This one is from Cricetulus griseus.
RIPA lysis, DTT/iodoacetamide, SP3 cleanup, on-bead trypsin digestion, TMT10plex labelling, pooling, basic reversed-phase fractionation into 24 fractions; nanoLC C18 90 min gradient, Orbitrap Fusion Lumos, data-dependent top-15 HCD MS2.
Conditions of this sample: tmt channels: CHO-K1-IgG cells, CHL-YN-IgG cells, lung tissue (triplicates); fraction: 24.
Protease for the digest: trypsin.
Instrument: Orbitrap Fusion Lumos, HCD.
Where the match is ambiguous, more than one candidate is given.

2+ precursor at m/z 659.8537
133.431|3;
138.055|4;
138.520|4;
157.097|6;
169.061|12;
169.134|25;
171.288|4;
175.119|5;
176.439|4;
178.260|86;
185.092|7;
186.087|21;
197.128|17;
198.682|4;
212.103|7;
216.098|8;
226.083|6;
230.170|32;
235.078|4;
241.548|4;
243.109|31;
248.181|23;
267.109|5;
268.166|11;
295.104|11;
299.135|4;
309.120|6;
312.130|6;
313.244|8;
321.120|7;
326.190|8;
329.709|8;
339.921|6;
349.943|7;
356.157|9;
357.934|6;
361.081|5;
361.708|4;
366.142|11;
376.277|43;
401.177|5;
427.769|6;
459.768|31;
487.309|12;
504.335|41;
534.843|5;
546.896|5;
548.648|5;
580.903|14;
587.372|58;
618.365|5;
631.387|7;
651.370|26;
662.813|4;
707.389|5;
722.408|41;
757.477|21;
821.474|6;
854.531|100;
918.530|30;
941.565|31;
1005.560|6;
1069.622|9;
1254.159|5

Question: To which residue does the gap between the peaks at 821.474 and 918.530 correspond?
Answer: A difference of 97.056 is observed; it matches proline (P), residue mass 97.053.

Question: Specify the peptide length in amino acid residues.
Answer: Peptide length = 11 residues.

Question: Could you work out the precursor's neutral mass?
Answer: 1317.693 Da, obtained as 2 × (m/z − 1.00728).

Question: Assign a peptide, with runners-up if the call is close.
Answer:
1) GQGASPVAM(ox)QK(tmt), 99%

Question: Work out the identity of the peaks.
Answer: 376.277 y1, 504.335 y2, 651.370 y3, 722.408 y4, 821.474 y5, 918.530 y6, 459.768 y6++, 1005.560 y7, 186.087 b2, 243.109 b3, 401.177 b5, 487.309 y2-NH3, 587.372 y3-CH4SO, 757.477 y5-CH4SO, 854.531 y6-CH4SO, 427.769 y6-CH4SO++, 941.565 y7-CH4SO, 1069.622 y9-CH4SO, 169.061 b2-NH3, 226.083 b3-NH3, 216.098 internal GAS, 268.166 internal PVA, 230.170 whole tag

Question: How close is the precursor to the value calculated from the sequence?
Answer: Theoretical m/z 659.8530; mass error +1.1 ppm.